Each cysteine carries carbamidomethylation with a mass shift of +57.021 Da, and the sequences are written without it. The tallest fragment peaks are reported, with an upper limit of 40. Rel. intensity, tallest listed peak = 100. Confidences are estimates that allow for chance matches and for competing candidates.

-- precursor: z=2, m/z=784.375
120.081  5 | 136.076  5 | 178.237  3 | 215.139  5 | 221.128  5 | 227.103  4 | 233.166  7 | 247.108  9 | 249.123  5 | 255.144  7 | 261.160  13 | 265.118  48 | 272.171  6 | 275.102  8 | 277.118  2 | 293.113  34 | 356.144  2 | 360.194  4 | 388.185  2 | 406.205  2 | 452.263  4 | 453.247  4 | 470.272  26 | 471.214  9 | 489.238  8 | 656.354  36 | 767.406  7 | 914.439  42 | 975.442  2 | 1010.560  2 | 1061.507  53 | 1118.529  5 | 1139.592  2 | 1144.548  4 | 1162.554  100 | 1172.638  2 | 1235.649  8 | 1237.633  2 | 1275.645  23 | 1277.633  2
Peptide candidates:
1) EYITFEEWPTPR, 99%
Elemental formula: C74H102N16O22
Monoisotopic mass: 1566.7355 Da
Matched intensity: 84%
Bonds covered: 7 of 11
Neutral mass: 1566.735 Da
Order taken from the database: E1-Y2, P9-T10, P11-R12
Fragment annotation: 272.171 y2; 470.272 y4; 656.354 y5; 914.439 y7; 1061.507 y8; 1162.554 y9; 1275.645 y10; 293.113 b2; 255.144 y2-NH3; 452.263 y4-H2O; 453.247 y4-NH3; 1144.548 y9-H2O; 275.102 b2-H2O; 388.185 b3-H2O; 489.238 b4-H2O; 265.118 a2; 215.139 internal-IT; 221.128 internal-TF-CO; 249.123 internal-TF; 277.118 internal-FE; 120.081 immonium F; 136.076 immonium Y

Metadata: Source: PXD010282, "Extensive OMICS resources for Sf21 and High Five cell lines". Species listed for the study: Spodoptera frugiperda and Trichoplusia ni. Sample details: strain: High Five; material: cells; extract: tryptic peptides, high pH reversed-phase prefractionated; method: MaxQuant Andromeda peak list, HCD FTMS. Enzyme used for proteolysis: trypsin. Processing: isotope clusters collapsed and converted to charge 1; other peaks left as measured.